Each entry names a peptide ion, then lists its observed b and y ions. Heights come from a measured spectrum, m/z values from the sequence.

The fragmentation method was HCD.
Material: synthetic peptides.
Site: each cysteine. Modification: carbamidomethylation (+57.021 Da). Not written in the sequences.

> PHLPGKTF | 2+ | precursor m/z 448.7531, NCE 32
1. 166.09 (22.0%) y1+
2. 235.12 (100.0%) b2+
3. 267.13 (13.0%) y2+
4. 348.20 (22.0%) b3+
5. 366.21 (7.0%) b7++
6. 395.23 (4.0%) y3+
7. 400.23 (7.0%) y7++
8. 452.25 (3.0%) y4+
9. 502.28 (2.0%) b5+
10. 549.30 (36.0%) y5+
11. 662.39 (15.0%) y6+

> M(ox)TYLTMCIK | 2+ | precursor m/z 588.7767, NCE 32
1. 147.11 (13.0%) y1+
2. 249.09 (56.0%) b2+
3. 260.20 (12.0%) y2+
4. 412.15 (24.0%) b3+
5. 420.23 (36.0%) y3+
6. 464.74 (1.0%) y7++
7. 525.24 (4.0%) b4+
8. 551.27 (36.0%) y4+
9. 626.29 (1.0%) b5+
10. 652.32 (100.0%) y5+
11. 765.40 (85.0%) y6+
12. 928.46 (75.0%) y7+
13. 1029.51 (15.0%) y8+

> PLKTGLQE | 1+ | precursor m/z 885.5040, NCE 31
1. 148.06 (4.0%) y1+
2. 211.14 (38.0%) b2+
3. 276.12 (23.0%) y2+
4. 339.24 (80.0%) b3+
5. 389.20 (4.0%) y3+
6. 440.29 (64.0%) b4+
7. 446.22 (3.0%) y4+
8. 497.31 (28.0%) b5+
9. 547.27 (38.0%) y5+
10. 610.39 (100.0%) b6+
11. 675.37 (100.0%) y6+
12. 738.45 (70.0%) b7+
13. 788.45 (20.0%) y7+

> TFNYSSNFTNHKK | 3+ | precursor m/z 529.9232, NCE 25
1. 147.11 (2.0%) y1+
2. 249.12 (16.0%) b2+
3. 275.21 (1.0%) y2+
4. 363.17 (2.0%) b3+
5. 488.25 (2.0%) y8++
6. 531.77 (14.0%) y9++
7. 613.30 (21.0%) y10++
8. 627.36 (2.0%) y5+
9. 670.32 (100.0%) y11++
10. 721.33 (1.0%) b12++
11. 743.86 (10.0%) y12++
12. 888.47 (1.0%) y7+
13. 975.50 (2.0%) y8+
14. 1062.53 (4.0%) y9+

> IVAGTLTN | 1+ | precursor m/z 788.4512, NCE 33
1. 133.06 (19.8%) y1+
2. 213.16 (83.9%) b2+
3. 234.11 (100.0%) y2+
4. 284.20 (21.0%) b3+
5. 341.22 (18.5%) b4+
6. 347.19 (21.0%) y3+
7. 442.27 (54.3%) b5+
8. 448.24 (6.2%) y4+
9. 505.26 (8.6%) y5+
10. 555.35 (18.5%) b6+
11. 576.30 (19.8%) y6+
12. 656.40 (9.9%) b7+

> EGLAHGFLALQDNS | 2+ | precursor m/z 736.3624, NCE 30
1. 187.07 (3.0%) b2+
2. 220.09 (16.0%) y2+
3. 300.16 (3.0%) b3+
4. 335.12 (11.0%) y3+
5. 448.73 (9.0%) b9++
6. 463.18 (15.0%) y4+
7. 505.28 (6.0%) b10++
8. 508.25 (15.0%) b5+
9. 565.27 (9.0%) b6+
10. 576.26 (7.0%) y5+
11. 626.82 (4.0%) b12++
12. 712.34 (30.0%) b7+
13. 825.43 (41.0%) b8+
14. 896.46 (100.0%) b9+
15. 1009.55 (59.0%) b10+
16. 1137.61 (25.0%) b11+
17. 1252.63 (16.0%) b12+